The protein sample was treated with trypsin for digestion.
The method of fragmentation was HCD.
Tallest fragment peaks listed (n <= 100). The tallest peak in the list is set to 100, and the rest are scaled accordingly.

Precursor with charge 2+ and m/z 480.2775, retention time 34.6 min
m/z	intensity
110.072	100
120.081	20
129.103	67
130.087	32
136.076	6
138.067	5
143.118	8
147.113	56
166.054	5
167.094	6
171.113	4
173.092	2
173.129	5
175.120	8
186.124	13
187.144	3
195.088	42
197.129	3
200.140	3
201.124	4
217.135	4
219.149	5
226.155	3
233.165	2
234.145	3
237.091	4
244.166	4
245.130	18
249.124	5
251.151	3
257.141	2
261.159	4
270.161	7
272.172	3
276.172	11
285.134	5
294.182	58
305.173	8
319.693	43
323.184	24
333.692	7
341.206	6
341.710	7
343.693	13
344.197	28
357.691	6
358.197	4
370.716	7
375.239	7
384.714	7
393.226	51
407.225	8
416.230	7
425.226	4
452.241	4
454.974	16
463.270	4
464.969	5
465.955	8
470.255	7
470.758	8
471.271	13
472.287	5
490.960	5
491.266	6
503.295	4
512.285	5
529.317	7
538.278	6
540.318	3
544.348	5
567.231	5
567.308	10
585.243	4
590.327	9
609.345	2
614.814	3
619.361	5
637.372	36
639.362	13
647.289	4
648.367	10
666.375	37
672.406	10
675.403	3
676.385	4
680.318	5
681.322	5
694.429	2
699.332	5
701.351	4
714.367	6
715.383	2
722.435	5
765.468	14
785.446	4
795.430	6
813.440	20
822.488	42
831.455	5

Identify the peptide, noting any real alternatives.
HGKPFVFK
Confidence: firm, 99%

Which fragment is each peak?
ion	m/z
y1	147.113
y2	294.182
y4	540.318
y5	637.372
y6	765.468
y7	822.488
b2	195.088
b3	323.184
b5	567.308
b6	666.375
b6++	333.692
b7	813.440
b7++	407.225
y1-H2O	129.103
y1-NH3	130.087
y2-H2O	276.172
y3-H2O	375.239
b3-H2O	305.173
b6-H2O	648.367
b7-H2O	795.430
a2	167.094
a7	785.446
parent-H2O++	471.271
internal GK	186.124
internal PF-CO	217.135
internal KP	226.155
internal PF	245.130
internal PFV	344.197
internal PFVF	491.266
immonium H	110.072
immonium F	120.081

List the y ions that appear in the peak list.
y1, y2, y4, y5, y6 and y7.